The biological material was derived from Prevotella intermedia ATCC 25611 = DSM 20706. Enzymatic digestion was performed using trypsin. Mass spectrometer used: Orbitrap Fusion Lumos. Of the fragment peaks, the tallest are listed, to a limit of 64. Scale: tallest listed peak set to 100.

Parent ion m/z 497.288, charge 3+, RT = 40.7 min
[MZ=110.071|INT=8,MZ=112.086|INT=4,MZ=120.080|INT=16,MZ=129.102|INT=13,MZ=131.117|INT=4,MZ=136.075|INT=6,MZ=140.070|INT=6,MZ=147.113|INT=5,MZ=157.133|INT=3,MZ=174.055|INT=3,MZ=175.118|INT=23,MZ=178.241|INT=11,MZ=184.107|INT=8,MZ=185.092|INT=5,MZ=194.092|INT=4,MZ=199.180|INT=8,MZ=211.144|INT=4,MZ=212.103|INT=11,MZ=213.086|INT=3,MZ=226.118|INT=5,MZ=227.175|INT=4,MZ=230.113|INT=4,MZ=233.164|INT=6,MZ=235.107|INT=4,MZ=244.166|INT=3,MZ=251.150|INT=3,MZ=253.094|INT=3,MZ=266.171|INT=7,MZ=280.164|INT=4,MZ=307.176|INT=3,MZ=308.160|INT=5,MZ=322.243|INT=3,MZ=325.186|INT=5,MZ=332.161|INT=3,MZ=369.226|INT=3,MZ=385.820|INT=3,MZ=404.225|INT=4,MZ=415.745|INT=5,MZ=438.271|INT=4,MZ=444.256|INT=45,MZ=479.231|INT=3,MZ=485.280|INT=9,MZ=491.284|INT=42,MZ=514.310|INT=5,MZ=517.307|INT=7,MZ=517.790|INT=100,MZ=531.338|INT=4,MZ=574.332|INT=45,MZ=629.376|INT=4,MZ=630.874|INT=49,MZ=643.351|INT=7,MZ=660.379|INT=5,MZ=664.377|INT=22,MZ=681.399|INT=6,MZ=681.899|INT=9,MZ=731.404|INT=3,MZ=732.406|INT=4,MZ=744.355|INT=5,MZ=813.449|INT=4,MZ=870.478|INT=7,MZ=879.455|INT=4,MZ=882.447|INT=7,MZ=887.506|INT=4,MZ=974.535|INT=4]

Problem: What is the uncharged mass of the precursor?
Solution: Multiplying (m/z − 1.00728) by 3 gives a neutral mass of 1488.842 Da.

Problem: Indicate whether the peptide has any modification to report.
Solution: The answer is no.

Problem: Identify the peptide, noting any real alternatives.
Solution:
1) QTLLFGGLESIRR	99%

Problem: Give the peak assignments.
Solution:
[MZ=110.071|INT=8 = unassigned,MZ=112.086|INT=4 = imm(R-NH3),MZ=120.080|INT=16 = imm(F),MZ=129.102|INT=13 = unassigned,MZ=131.117|INT=4 = unassigned,MZ=136.075|INT=6 = unassigned,MZ=140.070|INT=6 = unassigned,MZ=147.113|INT=5 = unassigned,MZ=157.133|INT=3 = unassigned,MZ=174.055|INT=3 = unassigned,MZ=175.118|INT=23 = y1,MZ=178.241|INT=11 = unassigned,MZ=184.107|INT=8 = unassigned,MZ=185.092|INT=5 = unassigned,MZ=194.092|INT=4 = unassigned,MZ=199.180|INT=8 = internal-LL-CO,MZ=211.144|INT=4 = unassigned,MZ=212.103|INT=11 = b2-H2O,MZ=213.086|INT=3 = b2-NH3,MZ=226.118|INT=5 = unassigned,MZ=227.175|INT=4 = internal-LL,MZ=230.113|INT=4 = b2,MZ=233.164|INT=6 = unassigned,MZ=235.107|INT=4 = unassigned,MZ=244.166|INT=3 = unassigned,MZ=251.150|INT=3 = unassigned,MZ=253.094|INT=3 = unassigned,MZ=266.171|INT=7 = y4^2,MZ=280.164|INT=4 = unassigned,MZ=307.176|INT=3 = unassigned,MZ=308.160|INT=5 = unassigned,MZ=322.243|INT=3 = unassigned,MZ=325.186|INT=5 = b3-H2O,MZ=332.161|INT=3 = unassigned,MZ=369.226|INT=3 = unassigned,MZ=385.820|INT=3 = unassigned,MZ=404.225|INT=4 = unassigned,MZ=415.745|INT=5 = y7^2,MZ=438.271|INT=4 = b4-H2O,MZ=444.256|INT=45 = y8^2,MZ=479.231|INT=3 = unassigned,MZ=485.280|INT=9 = unassigned,MZ=491.284|INT=42 = precursor-H2O^3,MZ=514.310|INT=5 = y4-NH3,MZ=517.307|INT=7 = unassigned,MZ=517.790|INT=100 = y9^2,MZ=531.338|INT=4 = y4,MZ=574.332|INT=45 = y10^2,MZ=629.376|INT=4 = unassigned,MZ=630.874|INT=49 = y11^2,MZ=643.351|INT=7 = b6-NH3,MZ=660.379|INT=5 = unassigned,MZ=664.377|INT=22 = unassigned,MZ=681.399|INT=6 = y12^2,MZ=681.899|INT=9 = y12^2 iso1,MZ=731.404|INT=3 = unassigned,MZ=732.406|INT=4 = unassigned,MZ=744.355|INT=5 = unassigned,MZ=813.449|INT=4 = b8-NH3,MZ=870.478|INT=7 = y8-NH3,MZ=879.455|INT=4 = unassigned,MZ=882.447|INT=7 = unassigned,MZ=887.506|INT=4 = y8,MZ=974.535|INT=4 = unassigned]

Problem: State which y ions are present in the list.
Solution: y1, y4, y7, y8, y9, y10, y11 and y12.